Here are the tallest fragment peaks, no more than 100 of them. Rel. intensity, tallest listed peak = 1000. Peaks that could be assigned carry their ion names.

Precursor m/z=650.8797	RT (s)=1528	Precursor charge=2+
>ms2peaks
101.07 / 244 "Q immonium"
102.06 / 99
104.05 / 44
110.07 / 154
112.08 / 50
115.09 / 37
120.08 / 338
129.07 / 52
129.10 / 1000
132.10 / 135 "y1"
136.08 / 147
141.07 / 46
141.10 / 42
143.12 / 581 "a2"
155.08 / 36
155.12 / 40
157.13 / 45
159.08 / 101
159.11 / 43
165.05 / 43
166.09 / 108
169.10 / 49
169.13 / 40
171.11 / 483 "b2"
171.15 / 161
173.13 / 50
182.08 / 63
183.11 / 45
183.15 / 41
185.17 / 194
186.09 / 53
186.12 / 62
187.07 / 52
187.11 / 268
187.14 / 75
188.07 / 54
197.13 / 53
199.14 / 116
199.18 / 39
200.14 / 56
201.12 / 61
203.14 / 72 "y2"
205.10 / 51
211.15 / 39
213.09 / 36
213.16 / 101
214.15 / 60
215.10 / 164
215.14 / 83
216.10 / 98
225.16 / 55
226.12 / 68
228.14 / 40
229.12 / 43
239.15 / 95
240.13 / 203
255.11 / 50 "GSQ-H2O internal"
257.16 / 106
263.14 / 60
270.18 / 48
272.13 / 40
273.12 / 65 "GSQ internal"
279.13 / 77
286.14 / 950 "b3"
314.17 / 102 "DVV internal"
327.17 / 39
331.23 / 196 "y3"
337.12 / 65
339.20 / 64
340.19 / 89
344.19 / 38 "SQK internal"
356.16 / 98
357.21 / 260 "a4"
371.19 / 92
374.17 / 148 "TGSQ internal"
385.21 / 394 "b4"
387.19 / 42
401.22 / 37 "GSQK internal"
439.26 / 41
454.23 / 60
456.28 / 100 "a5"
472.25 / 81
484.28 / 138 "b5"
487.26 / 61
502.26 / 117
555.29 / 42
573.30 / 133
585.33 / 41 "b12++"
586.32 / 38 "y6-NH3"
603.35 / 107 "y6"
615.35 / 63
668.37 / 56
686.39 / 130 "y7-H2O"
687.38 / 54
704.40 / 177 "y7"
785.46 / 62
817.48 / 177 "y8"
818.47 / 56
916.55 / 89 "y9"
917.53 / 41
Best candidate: GLDVVITGSQKAL
Conf.: 99%
Modified residues: none | Chemical formula: C57H101N15O19 | Monoisotopic mass: 1299.7398 Da | Mass error: +3.9 ppm | Matched intensity: 41% | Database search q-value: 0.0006 | Organism: Nitrospira moscoviensis | Residues whose order the peaks leave open: G1-L2, G8-Q10

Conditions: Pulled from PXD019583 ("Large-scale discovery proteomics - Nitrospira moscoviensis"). The sample material stems from Nitrospira moscoviensis. Proteins were cut into peptides with chymotrypsin. Source instrument: Q Exactive.